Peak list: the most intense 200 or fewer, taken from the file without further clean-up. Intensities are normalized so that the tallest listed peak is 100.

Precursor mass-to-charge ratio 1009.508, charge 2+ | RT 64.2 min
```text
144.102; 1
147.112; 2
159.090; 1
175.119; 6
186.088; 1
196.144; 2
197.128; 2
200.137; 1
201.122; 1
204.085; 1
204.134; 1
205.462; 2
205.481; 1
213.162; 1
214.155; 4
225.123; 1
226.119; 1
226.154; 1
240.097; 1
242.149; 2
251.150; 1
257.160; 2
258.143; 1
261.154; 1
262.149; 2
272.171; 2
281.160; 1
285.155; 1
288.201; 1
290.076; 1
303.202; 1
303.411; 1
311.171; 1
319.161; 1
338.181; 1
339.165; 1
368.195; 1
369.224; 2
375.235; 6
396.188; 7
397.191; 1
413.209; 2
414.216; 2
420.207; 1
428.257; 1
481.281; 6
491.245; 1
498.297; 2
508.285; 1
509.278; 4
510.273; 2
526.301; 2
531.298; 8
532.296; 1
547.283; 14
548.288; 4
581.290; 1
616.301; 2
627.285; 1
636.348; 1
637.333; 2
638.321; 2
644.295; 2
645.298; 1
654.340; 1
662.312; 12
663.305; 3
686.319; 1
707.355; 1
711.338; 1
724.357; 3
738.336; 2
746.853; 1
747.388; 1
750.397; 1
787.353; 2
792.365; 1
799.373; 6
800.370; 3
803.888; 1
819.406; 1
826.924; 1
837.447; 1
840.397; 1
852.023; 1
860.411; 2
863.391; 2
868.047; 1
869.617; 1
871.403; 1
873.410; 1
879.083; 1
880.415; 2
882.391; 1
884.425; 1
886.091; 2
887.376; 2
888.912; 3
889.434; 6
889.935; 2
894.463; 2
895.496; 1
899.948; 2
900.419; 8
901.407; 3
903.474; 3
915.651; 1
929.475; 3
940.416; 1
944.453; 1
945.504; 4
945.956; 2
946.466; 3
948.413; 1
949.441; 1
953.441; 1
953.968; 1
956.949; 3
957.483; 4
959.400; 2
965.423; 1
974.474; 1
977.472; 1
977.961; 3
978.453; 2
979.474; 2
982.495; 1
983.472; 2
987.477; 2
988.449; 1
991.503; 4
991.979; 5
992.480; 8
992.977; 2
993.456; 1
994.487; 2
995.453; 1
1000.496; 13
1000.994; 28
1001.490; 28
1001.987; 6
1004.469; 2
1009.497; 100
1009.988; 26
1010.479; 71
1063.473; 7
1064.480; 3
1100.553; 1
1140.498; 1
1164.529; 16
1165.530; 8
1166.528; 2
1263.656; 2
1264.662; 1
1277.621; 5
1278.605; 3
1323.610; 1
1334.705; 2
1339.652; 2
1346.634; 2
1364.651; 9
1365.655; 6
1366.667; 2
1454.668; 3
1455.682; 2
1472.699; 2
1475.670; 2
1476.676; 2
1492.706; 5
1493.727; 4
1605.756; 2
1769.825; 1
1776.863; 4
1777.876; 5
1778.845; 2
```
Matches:
1. QIGGGIQSITYTHN(deam)GDISR (confident)
PTMs: deamidation on N14 | Elemental formula: C85H136N26O31 | Intensity explained: 55% | Bonds covered: 15 of 18 | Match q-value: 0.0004 | From protein: DNA-directed RNA polymerase, mitochondrial (POLRMT, O00411) | Residues: 1090-1108 | Organism: Homo sapiens | Neutral mass: 2017.001 Da
Interpreted peaks: y(1) (175.119), int SI (201.122), a(2) (214.155), b(2)-17 (225.123), b(2) (242.149), y(2) (262.149), b(3)-18 (281.160), int IGGG (285.155), b(4)-18 (338.181), b(4)-17 (339.165), y(3) (375.235), b(5)-17 (396.188), b(5)-17 M+1 (397.191), b(5) (413.209), b(6)-18 (508.285), b(6)-17 (509.278), b(6) (526.301), y(5) (547.283), y(5) M+1 (548.288), b(7)-18 (636.348), b(7)-17 (637.333), y(6)-18 (644.295), y(6)-18 M+1 (645.298), y(6) (662.312), b(8)-17 (724.357), y(13)-17(2+) (738.336), y(13)(2+) (746.853), y(7) (799.373), y(7) M+1 (800.370), b(9)-17 (837.447), y(16)(2+) (860.411), y(17)-17(2+) (880.415), y(8)-18 (882.391), y(17)(2+) (888.912), y(8) (900.419), precursor-18(2+) (1000.496), precursor-17(2+) (1000.994), precursor-17(2+) M+1 (1001.490), precursor-17(2+) M+2 (1001.987), precursor(2+) (1009.497), y(9) (1063.473), y(9) M+1 (1064.480), b(11)-18 (1100.553), y(10) (1164.529), y(10) M+1 (1165.530), y(10) M+2 (1166.528), y(11) (1277.621), b(13)-17 (1339.652), y(12)-18 (1346.634), y(12) (1364.651), y(12) M+1 (1365.655), y(12) M+2 (1366.667), b(14)-17 (1454.668), b(14)-17 M+1 (1455.682), y(13)-17 (1475.670), y(13)-17 M+1 (1476.676), y(13) (1492.706), y(14) (1605.756), y(17) (1776.863), y(17) M+1 (1777.876)

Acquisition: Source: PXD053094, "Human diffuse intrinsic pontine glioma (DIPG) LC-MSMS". The sample was taken from Homo sapiens. Recorded for this sample: material: anti-Flag immunoprecipitate from whole-cell lysate; extract: Flag affinity pull-down, SDS-PAGE gel bands. Proteins were cut into peptides with trypsin. For these measurements the instrument was Q Exactive HF and fragmentation was done by HCD.